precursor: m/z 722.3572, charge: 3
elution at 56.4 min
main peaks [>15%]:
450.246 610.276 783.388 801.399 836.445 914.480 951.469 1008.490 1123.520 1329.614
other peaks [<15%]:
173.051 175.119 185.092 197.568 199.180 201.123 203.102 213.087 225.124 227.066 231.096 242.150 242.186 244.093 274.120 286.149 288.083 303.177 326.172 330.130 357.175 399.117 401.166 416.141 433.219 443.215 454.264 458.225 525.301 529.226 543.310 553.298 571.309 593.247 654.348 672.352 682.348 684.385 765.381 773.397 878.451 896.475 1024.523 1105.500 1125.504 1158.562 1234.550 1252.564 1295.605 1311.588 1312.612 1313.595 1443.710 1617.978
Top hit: ETLKAEELQDGDIIC(+57.02)FQR
Probability: 99%
Could also be: none
Modified residues: carbamidomethylation on C15; Calculated monoisotopic mass: 2164.0470 Da; Precursor mass error: +1.3 ppm; Intensity explained: 86%; From protein: ubiquitinyl hydrolase 1 (SMACR_02643, A0A8S9A397); Location: 799-816; Organism: Sordaria macrospora; Neutral mass: 2164.050 Da
Peak identities:
ion	m/z
y1	175.119
y2	303.177
y3	450.246
y4	610.276
y6	836.445
y7	951.469
y8	1008.490
y9	1123.520
b2	231.096
b5	543.310
b6	672.352
b7	801.399
b8	914.480
b12	1329.614
y2-NH3	286.149
y3-NH3	433.219
y4-NH3	593.247
y9-H2O	1105.500
y10-NH3	1234.550
b2-H2O	213.087
b3-H2O	326.172
b4-H2O	454.264
b5-H2O	525.301
b6-H2O	654.348
b7-H2O	783.388
b8-H2O	896.475
b9-H2O	1024.523
a2	203.102
a7	773.397
internal LQ	242.150
internal LK	242.186
internal QD	244.093
internal IC(+57.02)	274.120
internal DGD	288.083
internal AEE	330.130
internal LQD	357.175
internal DGDI	401.166
internal QDGD	416.141
internal AEEL	443.215
internal KAEE	458.225

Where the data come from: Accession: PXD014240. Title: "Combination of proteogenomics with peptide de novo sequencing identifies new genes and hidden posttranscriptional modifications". Biological source: Sordaria macrospora. Experimental condition: strain: R19027 (wild type); genotype: wild type; genome: PRJNA391581; material: mycelium; time: 7 days; medium: BMM liquid medium; method: trypsin digestion, pH 8. The sample was digested using trypsin.